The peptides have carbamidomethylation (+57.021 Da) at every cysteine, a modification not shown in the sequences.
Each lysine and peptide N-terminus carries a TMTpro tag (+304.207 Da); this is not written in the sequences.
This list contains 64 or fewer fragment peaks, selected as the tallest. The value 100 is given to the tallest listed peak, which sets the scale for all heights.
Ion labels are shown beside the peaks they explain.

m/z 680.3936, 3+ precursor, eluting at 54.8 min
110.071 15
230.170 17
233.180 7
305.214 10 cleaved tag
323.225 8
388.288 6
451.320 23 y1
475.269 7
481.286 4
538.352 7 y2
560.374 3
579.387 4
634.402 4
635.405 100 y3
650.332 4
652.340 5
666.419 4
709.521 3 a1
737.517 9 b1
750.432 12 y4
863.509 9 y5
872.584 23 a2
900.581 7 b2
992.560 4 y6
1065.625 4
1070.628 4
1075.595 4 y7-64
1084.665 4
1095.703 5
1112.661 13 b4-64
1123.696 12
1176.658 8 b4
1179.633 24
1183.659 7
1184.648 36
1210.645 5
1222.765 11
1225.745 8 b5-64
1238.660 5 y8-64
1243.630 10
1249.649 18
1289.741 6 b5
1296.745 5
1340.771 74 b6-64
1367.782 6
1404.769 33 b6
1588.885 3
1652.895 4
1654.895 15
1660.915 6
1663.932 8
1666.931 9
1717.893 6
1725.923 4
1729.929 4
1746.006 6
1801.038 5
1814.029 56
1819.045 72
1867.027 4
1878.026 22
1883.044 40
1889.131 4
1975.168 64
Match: KYM[Oxidation]ELDPSK (confident)
Precursor error: -0.0 ppm
Backbone bonds with an ion: 8 of 8
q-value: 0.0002
From protein: RAS protein activator like 1 (Rasal1, D3ZHY9)
Location: 378-386
Protein's organism: Rattus norvegicus
Neutral mass: 2038.159 Da
Order not shown by the fragments: none

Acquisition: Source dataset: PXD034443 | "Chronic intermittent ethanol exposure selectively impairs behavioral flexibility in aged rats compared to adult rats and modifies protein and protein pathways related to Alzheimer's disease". Sample species: Rattus norvegicus. Protease: trypsin. Measurements were performed with Q Exactive HF as the instrument.